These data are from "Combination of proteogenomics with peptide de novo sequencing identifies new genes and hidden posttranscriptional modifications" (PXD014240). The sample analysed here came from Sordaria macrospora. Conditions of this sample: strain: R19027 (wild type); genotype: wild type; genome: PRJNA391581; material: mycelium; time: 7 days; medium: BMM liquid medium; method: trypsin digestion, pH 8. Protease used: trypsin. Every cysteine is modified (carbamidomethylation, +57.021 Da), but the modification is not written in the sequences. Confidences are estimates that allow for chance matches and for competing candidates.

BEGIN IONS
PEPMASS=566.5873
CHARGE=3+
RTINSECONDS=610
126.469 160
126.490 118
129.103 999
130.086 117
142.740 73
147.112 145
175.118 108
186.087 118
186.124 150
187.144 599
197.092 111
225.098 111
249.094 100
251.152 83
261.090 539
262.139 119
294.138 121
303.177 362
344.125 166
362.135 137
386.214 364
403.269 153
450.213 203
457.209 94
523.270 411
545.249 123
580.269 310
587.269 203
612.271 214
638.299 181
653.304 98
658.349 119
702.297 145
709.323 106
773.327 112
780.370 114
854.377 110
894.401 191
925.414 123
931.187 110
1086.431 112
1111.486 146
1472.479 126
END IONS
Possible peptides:
* (ac)-AM(ox)TLHQNAADHM(ox)AGR: 0.99
Modified residues: acetylation on the N-terminus, oxidation on M2 and oxidation on M12 | Formula: C67H108N24O24S2 | Theoretical neutral mass: 1696.7410 Da | Mass error: -0.5 ppm | Matched intensity: 51% | Bonds covered: 10 of 14 | Observed mass: 1696.740 Da | Order not fixed by the main ion series: A1-M2, L4-H5, Q6-N7, A13-G14
Interpreted peaks: 175.118: y_1; 197.092: b_2-CH4SO; 261.090: b_2; 262.139: y_5-CH4SO++; 294.138: y_5++; 303.177: y_3; 344.125: b_3-H2O; 362.135: b_3; 386.214: y_4-CH4SO; 450.213: y_4; 457.209: b_4-H2O; 523.270: y_5-CH4SO; 545.249: parent-CH4SO+++; 587.269: y_5; 612.271: b_5; 638.299: y_6-CH4SO; 702.297: y_6; 773.327: y_7; 780.370: y_8-CH4SO; 854.377: b_7; 925.414: b_8; 1111.486: b_10